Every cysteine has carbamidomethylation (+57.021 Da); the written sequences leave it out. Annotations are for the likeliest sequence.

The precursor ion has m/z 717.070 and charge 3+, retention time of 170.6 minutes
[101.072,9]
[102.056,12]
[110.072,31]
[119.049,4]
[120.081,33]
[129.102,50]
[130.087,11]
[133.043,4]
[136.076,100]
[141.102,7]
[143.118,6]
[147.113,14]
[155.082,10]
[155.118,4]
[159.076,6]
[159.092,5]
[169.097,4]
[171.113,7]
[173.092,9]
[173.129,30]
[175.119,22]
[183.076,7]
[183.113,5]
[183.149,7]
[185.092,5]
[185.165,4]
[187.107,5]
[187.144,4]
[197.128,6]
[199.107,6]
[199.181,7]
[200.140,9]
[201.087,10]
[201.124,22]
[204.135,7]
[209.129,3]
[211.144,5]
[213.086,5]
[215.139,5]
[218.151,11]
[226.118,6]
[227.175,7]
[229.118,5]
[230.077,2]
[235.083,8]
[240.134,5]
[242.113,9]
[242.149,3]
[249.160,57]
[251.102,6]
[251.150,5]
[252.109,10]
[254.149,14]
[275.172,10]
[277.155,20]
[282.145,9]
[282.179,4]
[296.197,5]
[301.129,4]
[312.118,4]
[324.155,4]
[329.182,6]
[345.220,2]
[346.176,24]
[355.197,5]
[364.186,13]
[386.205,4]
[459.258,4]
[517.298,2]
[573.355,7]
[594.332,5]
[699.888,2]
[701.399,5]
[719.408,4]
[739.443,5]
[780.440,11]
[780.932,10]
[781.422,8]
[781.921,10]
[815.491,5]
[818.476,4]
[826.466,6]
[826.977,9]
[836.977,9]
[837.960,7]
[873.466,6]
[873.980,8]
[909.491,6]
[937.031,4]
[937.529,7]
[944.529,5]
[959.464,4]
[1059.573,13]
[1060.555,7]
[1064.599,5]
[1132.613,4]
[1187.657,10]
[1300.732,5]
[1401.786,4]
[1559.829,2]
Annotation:
  204.135 y2 +KG
  275.172 y3 +A
  517.298 y5 +LE
  815.491 y8 +GKL
  944.529 y9 +E
  1059.573 y10 +D
  1187.657 y11 +K
  594.332 y11 2+
  1300.732 y12 +L
  1401.786 y13 +T
  701.399 y13 2+
  780.440 y15 2+ +GT
  836.977 y16 2+ +L
  937.031 y18 2+ +SI
  277.155 b2 +LY
  364.186 b3 +S
  187.107 y2-NH3
  386.205 y4-H2O
  346.176 b3-H2O
  459.258 b4-H2O
  249.160 a2
  329.182 internal EAK
  102.056 Imm-E
  136.076 Imm-Y
  937.529 y18 2+ isotope
Best candidate: LYSILGTTLKDEGKLLEAKG
Est. probability: 0.90
Modified residues: none; Formula: C97H165N23O31; Theoretical neutral mass: 2148.2042 Da; Intensity explained: 36%; Protein match: WD repeat-containing protein 1 (WDR1, O75083); Location: 471-490; Observed mass: 2148.188 Da; Order not fixed by the main ion series: L1-Y2, G6-T7, G13-L15, L16-E17, K19-G20

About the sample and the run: The analysed material came from Homo sapiens. The spectra were recorded with HCD fragmentation.